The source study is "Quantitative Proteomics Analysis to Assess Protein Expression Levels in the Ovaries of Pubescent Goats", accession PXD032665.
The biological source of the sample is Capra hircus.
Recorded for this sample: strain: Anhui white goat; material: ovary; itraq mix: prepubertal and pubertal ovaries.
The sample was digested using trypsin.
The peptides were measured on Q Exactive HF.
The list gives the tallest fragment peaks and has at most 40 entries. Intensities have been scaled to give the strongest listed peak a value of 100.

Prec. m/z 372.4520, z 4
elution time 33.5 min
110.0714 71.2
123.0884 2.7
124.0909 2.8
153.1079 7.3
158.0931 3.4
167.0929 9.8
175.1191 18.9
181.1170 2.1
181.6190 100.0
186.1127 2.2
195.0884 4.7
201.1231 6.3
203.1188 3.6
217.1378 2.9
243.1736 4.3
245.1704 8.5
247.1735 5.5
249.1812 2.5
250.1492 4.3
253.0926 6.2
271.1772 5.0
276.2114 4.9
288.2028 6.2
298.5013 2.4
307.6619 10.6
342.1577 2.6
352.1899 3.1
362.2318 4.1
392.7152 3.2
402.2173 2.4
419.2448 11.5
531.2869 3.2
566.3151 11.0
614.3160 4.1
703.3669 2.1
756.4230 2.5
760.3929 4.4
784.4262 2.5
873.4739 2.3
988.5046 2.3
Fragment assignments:
- y1 +R, 175.1191
- y2 +L, 288.2028
- y3 +M, 419.2448
- y4 +F, 566.3151
- y5 +H, 703.3669
- y5++, 352.1899
- y6 +G, 760.3929
- y7 +L, 873.4739
- y8 +D, 988.5046
- b1++ +[iTRAQ8plex]-H[Carbamidomethyl], 250.1492
- b2 +D, 614.3160
- b2++, 307.6619
- b4 +LG, 784.4262
- b4++, 392.7152
- y1-NH3, 158.0931
- y2-NH3, 271.1772
- y3-NH3, 402.2173
- internal-GH-CO, 167.0929
- internal-GH, 195.0884
- internal-GHF, 342.1577
- imm. H, 110.0714
Peptide call: [iTRAQ8plex]-H[Carbamidomethyl]DLGHFMLR
Conf.: fairly confident
Bond coverage: 8 of 8